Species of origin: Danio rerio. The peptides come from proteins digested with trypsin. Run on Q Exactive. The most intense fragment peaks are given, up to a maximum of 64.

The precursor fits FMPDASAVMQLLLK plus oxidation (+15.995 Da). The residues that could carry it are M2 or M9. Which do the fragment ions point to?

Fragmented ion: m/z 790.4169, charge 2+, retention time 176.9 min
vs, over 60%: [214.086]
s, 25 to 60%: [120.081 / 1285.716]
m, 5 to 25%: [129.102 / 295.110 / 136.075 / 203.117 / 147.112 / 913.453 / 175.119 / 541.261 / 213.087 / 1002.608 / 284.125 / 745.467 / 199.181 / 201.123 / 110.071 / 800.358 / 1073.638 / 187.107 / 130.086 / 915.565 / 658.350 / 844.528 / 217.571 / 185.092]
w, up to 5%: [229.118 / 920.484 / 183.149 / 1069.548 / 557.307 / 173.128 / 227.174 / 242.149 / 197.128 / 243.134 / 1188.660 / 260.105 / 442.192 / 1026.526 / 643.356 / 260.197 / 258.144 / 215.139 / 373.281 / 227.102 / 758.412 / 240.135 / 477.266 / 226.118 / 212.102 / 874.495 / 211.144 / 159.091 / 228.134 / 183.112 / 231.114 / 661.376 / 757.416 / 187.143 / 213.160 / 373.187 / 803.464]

The site turns out to be M2: FM(ox)PDASAVMQLLLK. M2 accounts for b2+ at 295.110, y9+ at 1002.608 and y12+ at 1285.716, which M9 cannot do.

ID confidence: 0.99
Assignments: 147.112 is y1+; 260.197 is y2+; 373.281 is y3+; 745.467 is y6+; 844.528 is y7+; 915.565 is y8+; 1002.608 is y9+; 1073.638 is y10+; 1188.660 is y11+; 1285.716 is y12+; 643.356 is y12++; 295.110 is b2+; 129.102 is y1-H2O+; 130.086 is y1-NH3+; 231.114 is b2-CH4SO+; 758.412 is precursor-CH4SO++; 240.135 is int SAV-H2O; 258.144 is int SAV; 284.125 is int PDA; 373.187 is int MQL; 442.192 is int PDASA; 541.261 is int PDASAV; 120.081 is imm F
Apparently also in the isolation window: KLELDIGEGNIATAAAAALASAATK/3 at m/z 790.77, with 477.266 is y5+; 803.464 is y9+; 874.495 is y10+; 1069.548 is b10+